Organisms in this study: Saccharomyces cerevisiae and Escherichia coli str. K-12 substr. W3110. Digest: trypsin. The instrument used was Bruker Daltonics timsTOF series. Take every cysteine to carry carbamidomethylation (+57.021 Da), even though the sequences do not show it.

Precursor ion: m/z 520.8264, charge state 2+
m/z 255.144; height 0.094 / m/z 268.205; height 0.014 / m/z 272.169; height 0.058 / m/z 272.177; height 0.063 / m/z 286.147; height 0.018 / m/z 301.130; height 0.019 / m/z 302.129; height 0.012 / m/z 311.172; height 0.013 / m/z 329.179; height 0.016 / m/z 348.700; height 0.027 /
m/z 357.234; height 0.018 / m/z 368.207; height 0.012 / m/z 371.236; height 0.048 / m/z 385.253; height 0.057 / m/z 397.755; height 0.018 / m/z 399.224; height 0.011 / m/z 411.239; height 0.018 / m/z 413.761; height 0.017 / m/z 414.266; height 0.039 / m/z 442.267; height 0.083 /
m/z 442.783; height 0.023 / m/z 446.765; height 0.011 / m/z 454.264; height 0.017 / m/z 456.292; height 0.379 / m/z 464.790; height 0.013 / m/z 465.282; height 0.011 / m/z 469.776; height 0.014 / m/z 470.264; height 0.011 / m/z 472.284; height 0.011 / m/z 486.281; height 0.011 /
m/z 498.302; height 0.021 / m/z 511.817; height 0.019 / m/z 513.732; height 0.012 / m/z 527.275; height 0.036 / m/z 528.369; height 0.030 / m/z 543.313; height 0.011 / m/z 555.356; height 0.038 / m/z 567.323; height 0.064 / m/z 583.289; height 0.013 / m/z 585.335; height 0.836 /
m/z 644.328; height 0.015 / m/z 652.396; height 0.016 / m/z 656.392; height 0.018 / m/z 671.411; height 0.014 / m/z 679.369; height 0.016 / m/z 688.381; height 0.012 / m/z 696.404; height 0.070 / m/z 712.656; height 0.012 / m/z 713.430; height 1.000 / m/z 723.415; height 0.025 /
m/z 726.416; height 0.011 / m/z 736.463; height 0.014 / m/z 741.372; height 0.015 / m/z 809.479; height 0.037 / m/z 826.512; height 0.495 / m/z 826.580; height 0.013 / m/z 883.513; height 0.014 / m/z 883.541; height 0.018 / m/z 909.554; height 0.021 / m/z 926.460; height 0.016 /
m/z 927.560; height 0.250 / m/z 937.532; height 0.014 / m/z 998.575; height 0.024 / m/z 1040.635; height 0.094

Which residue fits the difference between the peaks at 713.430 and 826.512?
A gap of 113.082 fits leucine or isoleucine (L/I), residue mass 113.084.

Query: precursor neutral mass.
1039.638 Da; that is (m/z − 1.00728) times 2.

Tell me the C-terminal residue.
R, arginine.

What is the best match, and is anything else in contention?
ITIKEAIPR (prob. 0.99)

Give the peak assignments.
272.17 y2, 385.25 y3, 456.29 y4, 585.34 y5, 713.43 y6, 826.51 y7, 413.76 y7²⁺, 927.56 y8, 656.39 b6, 255.14 y2-NH3, 567.32 y5-H2O, 696.40 y6-NH3, 348.70 y6-NH3²⁺, 809.48 y7-NH3, 909.55 y8-H2O, 511.82 prec-H2O²⁺, 311.17 internal KEA-H2O, 329.18 internal KEA, 442.27 internal IKEA

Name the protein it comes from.
Large ribosomal subunit protein uL14 (rplN, P0ADY5, Escherichia coli), residues 41 to 49.

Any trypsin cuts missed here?
The count is 1, after K4.